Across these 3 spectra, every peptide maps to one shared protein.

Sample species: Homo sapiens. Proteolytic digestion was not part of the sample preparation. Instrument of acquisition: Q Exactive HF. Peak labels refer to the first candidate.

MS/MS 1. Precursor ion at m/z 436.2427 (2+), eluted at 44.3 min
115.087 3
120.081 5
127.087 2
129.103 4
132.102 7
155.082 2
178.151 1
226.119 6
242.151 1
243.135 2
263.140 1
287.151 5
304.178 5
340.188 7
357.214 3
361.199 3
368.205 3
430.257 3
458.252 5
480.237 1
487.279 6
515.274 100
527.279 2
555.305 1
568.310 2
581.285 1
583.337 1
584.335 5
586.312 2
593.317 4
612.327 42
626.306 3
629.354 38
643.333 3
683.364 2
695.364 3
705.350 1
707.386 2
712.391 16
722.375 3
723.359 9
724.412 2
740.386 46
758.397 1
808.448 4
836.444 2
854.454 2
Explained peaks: 120.081 is immonium F, 127.087 is int(GP-CO), 132.102 is y1, 155.082 is int(GP), 226.119 is int(PQ), 242.151 is y2-H2O, 243.135 is y2-NH3, 287.151 is b2-NH3, 304.178 is b2, 340.188 is y3-NH3, 357.214 is y3, 361.199 is b3, 368.205 is int(RGPG), 430.257 is a4, 458.252 is b4, 487.279 is a5, 515.274 is b5, 568.310 is y6, 584.335 is a6, 612.327 is b6, 707.386 is y7-NH3, 712.391 is a7, 722.375 is b7-H2O, 723.359 is b7-NH3, 724.412 is y7, 740.386 is b7
Candidates:
#1 FRGPGPQL	high, 99%

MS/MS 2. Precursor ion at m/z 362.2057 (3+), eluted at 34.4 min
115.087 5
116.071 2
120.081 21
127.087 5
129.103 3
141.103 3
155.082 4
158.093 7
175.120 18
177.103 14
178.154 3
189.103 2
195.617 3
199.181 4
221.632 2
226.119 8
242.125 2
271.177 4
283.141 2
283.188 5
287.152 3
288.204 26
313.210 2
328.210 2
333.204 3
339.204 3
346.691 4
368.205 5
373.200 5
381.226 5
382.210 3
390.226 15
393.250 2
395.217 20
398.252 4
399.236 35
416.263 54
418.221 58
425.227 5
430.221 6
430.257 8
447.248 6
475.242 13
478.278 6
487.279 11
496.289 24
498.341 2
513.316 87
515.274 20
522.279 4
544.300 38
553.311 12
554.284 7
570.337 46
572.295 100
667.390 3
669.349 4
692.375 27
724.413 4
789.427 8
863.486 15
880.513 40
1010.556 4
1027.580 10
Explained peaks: 120.081 is immonium F, 127.087 is int(GP-CO), 155.082 is int(GP), 158.093 is y1-NH3, 175.120 is y1, 177.103 is a2, 226.119 is int(PQ), 271.177 is y2-NH3, 283.141 is int(GPQ), 288.204 is y2, 333.204 is a3, 339.204 is int(PQL), 368.205 is int(RGPG), 390.226 is a4, 398.252 is y3-H2O, 399.236 is y3-NH3, 416.263 is y3, 418.221 is b4, 487.279 is a5, 496.289 is y4-NH3, 513.316 is y4, 515.274 is b5, 544.300 is a6, 553.311 is y5-NH3, 554.284 is b6-H2O, 570.337 is y5, 572.295 is b6, 667.390 is y6, 669.349 is b7, 724.413 is y7, 863.486 is y8-NH3, 880.513 is y8, 1010.556 is y9-NH3, 1027.580 is y9
Candidates:
#1 GFRGPGPQLR	high, 99%

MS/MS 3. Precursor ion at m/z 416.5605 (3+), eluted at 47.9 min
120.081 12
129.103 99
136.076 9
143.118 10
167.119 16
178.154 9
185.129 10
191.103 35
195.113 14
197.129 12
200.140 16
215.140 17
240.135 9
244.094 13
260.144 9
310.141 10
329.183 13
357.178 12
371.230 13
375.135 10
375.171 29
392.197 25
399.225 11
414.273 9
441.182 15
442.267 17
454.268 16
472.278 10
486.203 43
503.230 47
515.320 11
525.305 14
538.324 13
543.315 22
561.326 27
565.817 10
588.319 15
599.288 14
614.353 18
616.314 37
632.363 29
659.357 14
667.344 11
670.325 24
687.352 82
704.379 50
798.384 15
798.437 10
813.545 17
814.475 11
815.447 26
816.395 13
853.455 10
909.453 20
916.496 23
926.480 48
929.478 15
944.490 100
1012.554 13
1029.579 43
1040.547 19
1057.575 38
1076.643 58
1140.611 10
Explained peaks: 185.129 is int(LA), 191.103 is y2, 197.129 is int(LT-H2O), 200.140 is int(AK), 215.140 is int(LT), 244.094 is int(DQ), 260.144 is b2, 329.183 is int(AKE), 357.178 is int(DQL), 371.230 is int(KEL), 375.135 is int(MDQ), 375.171 is b3, 399.225 is b7-H2O++, 442.267 is int(LAKE), 472.278 is int(KELT), 486.203 is b4-NH3, 503.230 is b4, 543.315 is y5-H2O, 561.326 is y5, 588.319 is a5, 599.288 is b5-NH3, 614.353 is y6-H2O, 616.314 is b5, 632.363 is y6, 659.357 is a6, 670.325 is b6-NH3, 687.352 is b6, 815.447 is b7, 916.496 is a8, 926.480 is b8-H2O, 944.490 is b8, 1029.579 is a9, 1040.547 is b9-NH3, 1057.575 is b9, 1140.611 is b10-H2O
Candidates:
#1 KMDQLAKELTA	high, 99%

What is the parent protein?
Chromogranin-A (CHGA, P10645).

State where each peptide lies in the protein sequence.
KMDQLAKELTA (344-354), GFRGPGPQLR (382-391), FRGPGPQL (383-390).

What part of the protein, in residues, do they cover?
The covered part amounts to 21 of 457 residues (5%).